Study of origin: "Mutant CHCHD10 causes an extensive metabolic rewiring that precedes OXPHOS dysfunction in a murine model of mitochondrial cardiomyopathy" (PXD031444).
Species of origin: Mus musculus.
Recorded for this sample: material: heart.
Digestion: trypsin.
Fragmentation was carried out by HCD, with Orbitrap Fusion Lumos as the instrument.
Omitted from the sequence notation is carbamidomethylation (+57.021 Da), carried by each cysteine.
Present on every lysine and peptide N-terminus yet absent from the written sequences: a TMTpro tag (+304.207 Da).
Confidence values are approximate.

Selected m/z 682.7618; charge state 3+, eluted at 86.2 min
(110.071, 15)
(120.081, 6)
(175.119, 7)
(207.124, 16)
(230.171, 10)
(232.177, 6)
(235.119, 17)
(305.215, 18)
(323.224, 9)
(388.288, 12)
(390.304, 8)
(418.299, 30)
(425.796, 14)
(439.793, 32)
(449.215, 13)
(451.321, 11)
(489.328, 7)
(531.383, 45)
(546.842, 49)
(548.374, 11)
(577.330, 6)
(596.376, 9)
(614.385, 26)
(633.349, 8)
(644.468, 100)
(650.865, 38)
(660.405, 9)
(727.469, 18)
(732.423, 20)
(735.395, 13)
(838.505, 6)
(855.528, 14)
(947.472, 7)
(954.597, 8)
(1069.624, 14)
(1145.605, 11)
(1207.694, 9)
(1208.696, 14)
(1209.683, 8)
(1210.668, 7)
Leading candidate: LILPHVDVQLKY
ID confidence: 99%
Backbone bonds with an ion: 9 of 11 | Taxon: Mus musculus | Neutral mass: 2045.264 Da
Assigned peaks: b3+ 644.468 | b7++ 546.842 | b2+ 531.383 | b5++ 439.793 | b1+ 418.299 | y2+ 614.385 | y3+ 727.469 | whole tag 305.215 | internal-PH 235.119 | internal-PH-CO 207.124 | imm. H 110.071 | y4+ 855.528 | y6+ 1069.624 | internal-PHVD 449.215 | b9++ 660.405 | b8++ 596.376 | a1+ 390.304 | y5+ 954.597 | b6++ 489.328 | y4-NH3+ 838.505